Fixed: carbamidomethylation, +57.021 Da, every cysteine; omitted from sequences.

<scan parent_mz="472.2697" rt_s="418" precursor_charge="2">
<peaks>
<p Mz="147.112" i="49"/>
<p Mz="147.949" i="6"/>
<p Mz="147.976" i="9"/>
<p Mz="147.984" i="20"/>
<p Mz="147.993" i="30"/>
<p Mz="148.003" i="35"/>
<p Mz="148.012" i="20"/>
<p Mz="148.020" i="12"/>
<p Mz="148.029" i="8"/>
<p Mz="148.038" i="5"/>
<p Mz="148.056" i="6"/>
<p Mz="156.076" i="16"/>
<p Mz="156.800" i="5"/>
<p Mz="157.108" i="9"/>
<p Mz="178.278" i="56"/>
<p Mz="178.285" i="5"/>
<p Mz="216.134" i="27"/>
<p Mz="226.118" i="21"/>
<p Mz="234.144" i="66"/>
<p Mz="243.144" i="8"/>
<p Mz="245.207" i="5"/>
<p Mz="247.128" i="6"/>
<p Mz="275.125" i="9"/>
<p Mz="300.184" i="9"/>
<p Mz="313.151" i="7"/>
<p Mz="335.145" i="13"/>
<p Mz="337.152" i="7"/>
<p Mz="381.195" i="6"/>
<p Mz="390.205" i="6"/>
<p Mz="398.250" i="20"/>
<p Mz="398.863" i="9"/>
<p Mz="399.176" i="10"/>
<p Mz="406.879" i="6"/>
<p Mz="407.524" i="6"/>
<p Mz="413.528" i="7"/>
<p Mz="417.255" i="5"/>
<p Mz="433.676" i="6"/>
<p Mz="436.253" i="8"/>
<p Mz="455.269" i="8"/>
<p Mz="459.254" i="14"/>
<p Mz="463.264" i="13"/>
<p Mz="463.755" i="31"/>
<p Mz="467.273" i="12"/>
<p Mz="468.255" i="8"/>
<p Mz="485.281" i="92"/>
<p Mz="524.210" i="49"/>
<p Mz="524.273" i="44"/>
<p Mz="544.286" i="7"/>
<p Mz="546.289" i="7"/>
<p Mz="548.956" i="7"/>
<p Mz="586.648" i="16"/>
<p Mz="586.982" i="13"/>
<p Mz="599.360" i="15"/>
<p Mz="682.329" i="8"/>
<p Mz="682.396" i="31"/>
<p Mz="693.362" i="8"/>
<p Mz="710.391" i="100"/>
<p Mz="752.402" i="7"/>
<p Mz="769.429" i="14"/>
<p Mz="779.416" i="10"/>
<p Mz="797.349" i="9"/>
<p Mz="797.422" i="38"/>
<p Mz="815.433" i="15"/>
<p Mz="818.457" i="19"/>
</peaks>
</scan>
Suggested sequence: RQLSPQSK
Match probability: 95%
Runners-up: none
Modifications: none
Elemental formula: C39H70N14O13
Calculated monoisotopic mass: 942.5247 Da
Error: +0.2 ppm
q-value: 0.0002
Source protein: Zinc finger CCCH domain-containing protein 18 (ZC3H18, Q86VM9)
Organism: Homo sapiens
Stretches of unproven order: R1-L3, P5-Q6
Assignments: 147.112 (y1); 216.134 (y2-18); 226.118 (internal PQ); 234.144 (y2); 243.144 (b4^2+); 313.151 (internal SPQ); 398.250 (b3); 459.254 (y4); 463.264 (parent-18^2+); 463.755 (parent-17^2+); 467.273 (b4-18); 468.255 (b4-17); 485.281 (b4); 546.289 (y5); 682.396 (a6); 693.362 (b6-17); 710.391 (b6); 769.429 (a7); 779.416 (b7-18); 797.422 (b7)

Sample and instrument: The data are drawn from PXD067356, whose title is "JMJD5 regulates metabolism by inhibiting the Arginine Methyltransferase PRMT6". Species in the dataset: Homo sapiens and Mus musculus. Experimental condition: genotype: JMJD5 wild type. Digestion enzyme: trypsin. Acquired on Orbitrap Fusion Lumos with HCD.